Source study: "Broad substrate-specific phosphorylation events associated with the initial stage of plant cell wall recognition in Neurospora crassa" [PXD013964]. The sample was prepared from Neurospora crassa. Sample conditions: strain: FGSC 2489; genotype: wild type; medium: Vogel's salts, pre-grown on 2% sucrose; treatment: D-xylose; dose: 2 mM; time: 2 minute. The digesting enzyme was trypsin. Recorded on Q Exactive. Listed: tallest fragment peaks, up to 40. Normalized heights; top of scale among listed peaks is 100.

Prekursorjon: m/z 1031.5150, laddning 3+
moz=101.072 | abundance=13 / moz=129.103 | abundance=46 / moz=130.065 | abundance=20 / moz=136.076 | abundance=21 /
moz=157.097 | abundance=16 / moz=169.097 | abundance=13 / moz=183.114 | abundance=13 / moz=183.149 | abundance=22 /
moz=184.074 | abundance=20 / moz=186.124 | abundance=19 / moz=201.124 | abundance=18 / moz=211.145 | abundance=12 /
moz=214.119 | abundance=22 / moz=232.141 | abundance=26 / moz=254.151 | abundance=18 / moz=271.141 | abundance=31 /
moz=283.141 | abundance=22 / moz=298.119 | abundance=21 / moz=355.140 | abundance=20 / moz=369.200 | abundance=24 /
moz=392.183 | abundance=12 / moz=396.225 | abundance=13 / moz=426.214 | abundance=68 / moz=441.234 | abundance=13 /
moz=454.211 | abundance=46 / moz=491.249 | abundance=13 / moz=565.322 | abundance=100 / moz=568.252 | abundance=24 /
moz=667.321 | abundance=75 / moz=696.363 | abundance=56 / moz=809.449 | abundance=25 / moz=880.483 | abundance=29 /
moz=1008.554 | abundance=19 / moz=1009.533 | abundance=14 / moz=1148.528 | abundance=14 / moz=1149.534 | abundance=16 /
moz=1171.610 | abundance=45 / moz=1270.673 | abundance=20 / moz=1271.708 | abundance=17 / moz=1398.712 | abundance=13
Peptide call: [Gln->pyro-Glu]-QWGVNVQC[Carbamidomethyl]LSGSPANLQVYQAIMPVHGR, 0.99
PTMs: cyclisation to pyroglutamate on the N-terminus and carbamidomethylation on C8
Calculated monoisotopic mass: 3091.5120 Da
Intensity explained: 79%
Protein's organism: Neurospora crassa
Stretches of unproven order: Q1-W2, Q7-Q17, Y19-Q20, P24-V25, G27-R28
Ion assignments:
moz=101.072 | abundance=13 | id=immonium Q / moz=129.103 | abundance=46 | id=internal GV-CO / moz=130.065 | abundance=20 | id=? / moz=136.076 | abundance=21 | id=immonium Y /
moz=157.097 | abundance=16 | id=internal GV / moz=169.097 | abundance=13 | id=internal PA / moz=183.114 | abundance=13 | id=internal LS-H2O / moz=183.149 | abundance=22 | id=? /
moz=184.074 | abundance=20 | id=? / moz=186.124 | abundance=19 | id=internal VN-CO / moz=201.124 | abundance=18 | id=internal LS / moz=211.145 | abundance=12 | id=? /
moz=214.119 | abundance=22 | id=internal VN / moz=232.141 | abundance=26 | id=y_2 / moz=254.151 | abundance=18 | id=? / moz=271.141 | abundance=31 | id=internal GVN /
moz=283.141 | abundance=22 | id=internal PAN / moz=298.119 | abundance=21 | id=b_2 / moz=355.140 | abundance=20 | id=b_3 / moz=369.200 | abundance=24 | id=y_3 /
moz=392.183 | abundance=12 | id=? / moz=396.225 | abundance=13 | id=internal PANL / moz=426.214 | abundance=68 | id=a_4 / moz=441.234 | abundance=13 | id=? /
moz=454.211 | abundance=46 | id=b_4 / moz=491.249 | abundance=13 | id=? / moz=565.322 | abundance=100 | id=y_5 / moz=568.252 | abundance=24 | id=b_5 /
moz=667.321 | abundance=75 | id=b_6 / moz=696.363 | abundance=56 | id=y_6 / moz=809.449 | abundance=25 | id=y_7 / moz=880.483 | abundance=29 | id=y_8 /
moz=1008.554 | abundance=19 | id=? / moz=1009.533 | abundance=14 | id=? / moz=1148.528 | abundance=14 | id=? / moz=1149.534 | abundance=16 | id=? /
moz=1171.610 | abundance=45 | id=y_10 / moz=1270.673 | abundance=20 | id=y_11 / moz=1271.708 | abundance=17 | id=? / moz=1398.712 | abundance=13 | id=?